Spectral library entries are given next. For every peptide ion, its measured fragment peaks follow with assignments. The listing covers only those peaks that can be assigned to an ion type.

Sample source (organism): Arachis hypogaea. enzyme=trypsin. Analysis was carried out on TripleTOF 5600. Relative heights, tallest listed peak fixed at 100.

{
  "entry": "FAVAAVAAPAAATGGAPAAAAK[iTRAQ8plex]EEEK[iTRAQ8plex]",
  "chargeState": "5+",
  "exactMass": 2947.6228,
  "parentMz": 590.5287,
  "productMz": [191.116,305.213,389.211,451.313,460.260,580.356,630.363,671.400,691.401,701.393,709.407,742.436,820.437,838.450,869.482,1554.892,1837.016],
  "ab": [23.72,38.43,11.27,100.00,47.53,21.35,21.44,24.22,13.40,17.88,22.33,15.66,13.44,20.46,15.82,13.51,16.69],
  "ann": ["a2","tag ion","b4","y1","b5","y2","b7","y6(2+)","y3-H2O","b8","y3","y8(2+)","y4-H2O","y4","b10","y9","y13"]
}
Reliability: 0.99

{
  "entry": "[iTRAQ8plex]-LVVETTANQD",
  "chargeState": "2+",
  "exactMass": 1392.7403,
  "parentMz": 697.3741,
  "productMz": [244.093,245.075,262.101,287.134,305.211,314.143,359.119,376.146,388.182,390.303,415.188,418.288,489.362,517.357,531.201,588.430,616.428,632.255,745.481,828.511,846.512,929.562,947.571,1000.600,1018.614,1104.652,1132.637,1243.670,1260.706],
  "ab": [20.65,14.23,14.53,4.25,15.41,5.42,6.20,12.15,3.64,6.81,3.73,62.99,8.95,100.00,4.51,8.23,6.11,3.90,30.66,14.40,18.35,20.18,11.76,22.47,4.12,4.12,9.45,5.16,10.15],
  "ann": ["y2-H2O","y2-NH3","y2","internal TAN","tag ion","internal ANQ","y3-NH3","y3","internal TTAN","a1","internal TANQ","b1","a2","b2","y5-NH3","a3","b3","y6-NH3","b4","b5-H2O","b5","b6-H2O","b6","b7-H2O","b7","a8","b8","b9-NH3","b9"]
}
Reliability: 0.99

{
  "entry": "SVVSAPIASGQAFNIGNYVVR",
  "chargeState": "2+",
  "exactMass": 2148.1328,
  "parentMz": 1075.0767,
  "productMz": [136.074,159.111,175.117,187.104,282.182,355.196,426.227,554.293,650.366,707.391,820.476,851.459,853.470,1031.556,1081.574,1152.624,1337.697,1424.718,1424.758,1478.748,1495.789],
  "ab": [26.13,45.26,40.38,61.74,21.86,38.43,47.11,28.28,35.37,54.53,26.13,21.83,39.20,27.75,71.22,40.49,28.47,100.00,90.45,21.36,47.49],
  "ann": ["imm(Y)","a2","y1","b2","internal API","b4-H2O","b5-H2O","internal PIASGQ","y5","y6","y7","b10-H2O","y16(2+)","y20(2+)","y9","y10","y12","y13","b15-H2O","y14-NH3","y14"]
}
Reliability: 0.99

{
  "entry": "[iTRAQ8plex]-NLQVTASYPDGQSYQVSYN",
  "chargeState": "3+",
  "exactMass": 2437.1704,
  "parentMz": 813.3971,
  "productMz": [133.058,136.074,270.109,419.251,485.197,504.343,532.338,632.400,660.386,759.477,842.498,860.518,914.540,931.564,990.579,1000.554,1001.571,1018.573,1163.620,1181.640],
  "ab": [14.89,100.00,14.95,47.24,10.16,10.60,33.59,17.04,49.44,40.48,14.70,17.27,8.20,15.98,10.47,35.21,11.23,27.32,9.14,11.46],
  "ann": ["y1","imm(Y)","internal PDG","b1","internal PDGQS","a2","b2","a3","b3","b4","b5-H2O","b5","b6-NH3","b6","a7","b7-H2O","b7-NH3","b7","b8-H2O","b8"]
}
Reliability: 0.99

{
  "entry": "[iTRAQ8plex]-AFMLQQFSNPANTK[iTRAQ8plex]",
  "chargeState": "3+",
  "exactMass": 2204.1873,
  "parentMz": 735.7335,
  "productMz": [283.139,305.210,376.249,451.317,495.325,523.314,552.355,626.368,654.364,666.398,767.432,834.500,895.502,915.481,1023.565,1035.594],
  "ab": [17.36,49.73,32.28,100.00,12.41,34.84,23.12,15.72,45.92,19.87,19.02,41.72,19.91,14.10,34.74,26.42],
  "ann": ["internal NPA","tag ion","b1","y1","a2","b2","y2","a3","b3","y3","b4","y5","b5","y13(2+)","b6","y7"]
}
Reliability: 0.99